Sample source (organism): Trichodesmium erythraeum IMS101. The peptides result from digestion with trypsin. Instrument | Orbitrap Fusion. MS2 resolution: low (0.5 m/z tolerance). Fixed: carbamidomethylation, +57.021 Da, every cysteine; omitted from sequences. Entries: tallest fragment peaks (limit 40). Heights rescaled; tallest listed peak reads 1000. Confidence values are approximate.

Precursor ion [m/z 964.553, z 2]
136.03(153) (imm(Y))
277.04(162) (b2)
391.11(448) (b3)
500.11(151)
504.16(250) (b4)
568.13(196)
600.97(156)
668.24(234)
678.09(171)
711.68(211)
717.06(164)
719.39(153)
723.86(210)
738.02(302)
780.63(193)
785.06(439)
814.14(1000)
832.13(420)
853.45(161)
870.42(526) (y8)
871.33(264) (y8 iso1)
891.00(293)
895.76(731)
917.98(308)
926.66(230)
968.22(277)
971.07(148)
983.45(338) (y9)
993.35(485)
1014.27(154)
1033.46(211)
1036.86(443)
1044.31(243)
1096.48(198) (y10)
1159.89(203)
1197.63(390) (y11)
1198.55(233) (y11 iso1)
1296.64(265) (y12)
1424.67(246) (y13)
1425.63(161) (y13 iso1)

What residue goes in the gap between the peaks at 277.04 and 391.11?
Gap: 114.07 | Match: asparagine (N) | Residue mass: 114.04

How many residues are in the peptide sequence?
17 residues long.

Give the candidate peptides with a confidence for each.
IYNLQVTIIPTNKPTGR
Confidence in the match: 0.99

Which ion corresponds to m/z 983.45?
m/z 983.45, ion y9, the last 9 residues (IPTNKPTGR), charge 1+.

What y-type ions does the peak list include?
y8, y9, y10, y11, y12 and y13.

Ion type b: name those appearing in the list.
b2, b3 and b4.

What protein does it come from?
Protein translocase subunit SecA (secA, Q10VW7), residues 389 to 405.